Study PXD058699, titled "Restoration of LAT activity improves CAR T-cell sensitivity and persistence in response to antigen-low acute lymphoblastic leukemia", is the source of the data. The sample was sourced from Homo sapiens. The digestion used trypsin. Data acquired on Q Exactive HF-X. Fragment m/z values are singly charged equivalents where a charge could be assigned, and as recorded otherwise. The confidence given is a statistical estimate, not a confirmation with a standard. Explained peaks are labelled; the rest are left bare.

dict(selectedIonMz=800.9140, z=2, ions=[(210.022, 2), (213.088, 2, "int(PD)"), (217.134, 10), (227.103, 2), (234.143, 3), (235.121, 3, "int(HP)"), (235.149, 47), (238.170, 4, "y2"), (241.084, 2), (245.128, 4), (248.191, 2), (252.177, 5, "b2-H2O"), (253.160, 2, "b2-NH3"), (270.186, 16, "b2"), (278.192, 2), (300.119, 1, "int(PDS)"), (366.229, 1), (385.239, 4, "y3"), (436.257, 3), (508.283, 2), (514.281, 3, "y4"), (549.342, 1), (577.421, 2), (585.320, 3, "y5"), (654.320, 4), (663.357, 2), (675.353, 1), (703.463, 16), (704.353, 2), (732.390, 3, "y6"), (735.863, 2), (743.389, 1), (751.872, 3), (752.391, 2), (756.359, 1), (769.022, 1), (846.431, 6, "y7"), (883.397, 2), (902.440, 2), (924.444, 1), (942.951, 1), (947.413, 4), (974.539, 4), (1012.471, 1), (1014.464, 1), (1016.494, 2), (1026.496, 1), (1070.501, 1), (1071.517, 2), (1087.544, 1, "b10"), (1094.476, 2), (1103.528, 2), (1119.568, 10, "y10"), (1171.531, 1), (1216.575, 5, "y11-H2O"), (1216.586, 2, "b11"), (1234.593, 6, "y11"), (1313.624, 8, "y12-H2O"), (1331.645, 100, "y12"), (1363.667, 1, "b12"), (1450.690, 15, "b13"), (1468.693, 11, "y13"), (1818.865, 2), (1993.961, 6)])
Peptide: K[+4.0251]HPDSSVNFAEFSK[+4.0251], firm
Modified residues: a SILAC label on K1 and a SILAC label on K14; Chemical formula: C71H97[2H]8N19O23; Precursor error: +0.1 ppm; From protein: High mobility group protein B2 (HMGB2, P26583); Protein positions: 30-43; Neutral mass: 1599.813 Da; Order taken from the database: S5-V7